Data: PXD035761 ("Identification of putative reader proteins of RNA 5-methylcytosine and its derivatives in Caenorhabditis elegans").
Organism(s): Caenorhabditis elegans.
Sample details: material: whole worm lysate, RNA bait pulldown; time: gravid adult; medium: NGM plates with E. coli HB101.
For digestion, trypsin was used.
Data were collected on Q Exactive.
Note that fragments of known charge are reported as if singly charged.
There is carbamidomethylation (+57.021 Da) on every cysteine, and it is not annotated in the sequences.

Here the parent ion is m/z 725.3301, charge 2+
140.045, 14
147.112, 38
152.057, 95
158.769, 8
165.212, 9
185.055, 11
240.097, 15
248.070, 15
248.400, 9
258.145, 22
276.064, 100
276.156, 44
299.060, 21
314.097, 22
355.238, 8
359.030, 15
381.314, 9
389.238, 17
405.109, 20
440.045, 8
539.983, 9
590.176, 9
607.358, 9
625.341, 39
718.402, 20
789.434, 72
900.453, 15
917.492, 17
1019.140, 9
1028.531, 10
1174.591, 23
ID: DCEQQASEIIEK - 0.99
Precursor mass error: +0.2 ppm | Explained intensity: 55% | Bonds covered: 8 of 11 | Protein: Succinate--CoA ligase [ADP-forming] subunit beta, mitochondrial (suca-1, P53588) | Position in protein: 202-213 | Organism: Caenorhabditis elegans | Neutral mass: 1448.646 Da
Marked peaks:
* 147.112 = y1+
* 276.156 = y2+
* 389.238 = y3+
* 718.402 = y6+
* 789.434 = y7+
* 917.492 = y8+
* 1174.591 = y10+
* 276.064 = b2+
* 405.109 = b3+
* 258.145 = y2-H2O+
* 1028.531 = y9-NH3+
* 248.070 = a2+